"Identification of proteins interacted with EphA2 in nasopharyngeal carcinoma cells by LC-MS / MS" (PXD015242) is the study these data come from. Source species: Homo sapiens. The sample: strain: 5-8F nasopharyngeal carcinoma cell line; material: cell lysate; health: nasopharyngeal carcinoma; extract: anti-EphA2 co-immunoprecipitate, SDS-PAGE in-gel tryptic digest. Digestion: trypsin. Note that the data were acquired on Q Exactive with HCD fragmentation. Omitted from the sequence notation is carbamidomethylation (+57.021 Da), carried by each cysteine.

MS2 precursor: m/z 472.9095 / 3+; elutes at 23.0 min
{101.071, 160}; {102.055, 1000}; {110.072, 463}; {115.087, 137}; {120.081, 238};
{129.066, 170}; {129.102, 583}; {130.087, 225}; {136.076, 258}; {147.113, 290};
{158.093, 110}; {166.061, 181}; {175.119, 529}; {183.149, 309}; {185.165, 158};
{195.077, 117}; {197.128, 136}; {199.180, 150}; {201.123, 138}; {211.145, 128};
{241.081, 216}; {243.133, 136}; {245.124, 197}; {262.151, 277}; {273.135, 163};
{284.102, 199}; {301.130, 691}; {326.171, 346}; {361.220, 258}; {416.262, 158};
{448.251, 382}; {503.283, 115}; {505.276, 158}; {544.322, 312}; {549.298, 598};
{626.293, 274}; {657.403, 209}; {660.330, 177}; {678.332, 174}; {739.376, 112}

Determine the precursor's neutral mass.
Using (m/z − 1.00728) × 3, the mass is 1415.707 Da.

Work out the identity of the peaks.
imm. E = 102.055, b2 = 301.130, y5 = 549.298, y1 = 175.119, imm. H = 110.072, y4 = 448.251, PID internal = 326.171, PI-CO internal = 183.149, y2 = 262.151, b5 = 626.293, y3 = 361.220, imm. Y = 136.076, y2-NH3 = 245.124, y6-H2O = 660.330, a2 = 273.135, IE internal = 243.133, PI internal = 211.145, b6 = 739.376, y1-NH3 = 158.093

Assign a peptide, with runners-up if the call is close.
{"YHPIDIETSVSR": 0.99}

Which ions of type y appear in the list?
y1, y2, y3, y4 and y5.

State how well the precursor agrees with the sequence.
Against the calculated m/z of 472.9088, the error is +1.5 ppm.

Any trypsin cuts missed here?
The peptide contains none.

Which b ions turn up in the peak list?
b2, b5 and b6.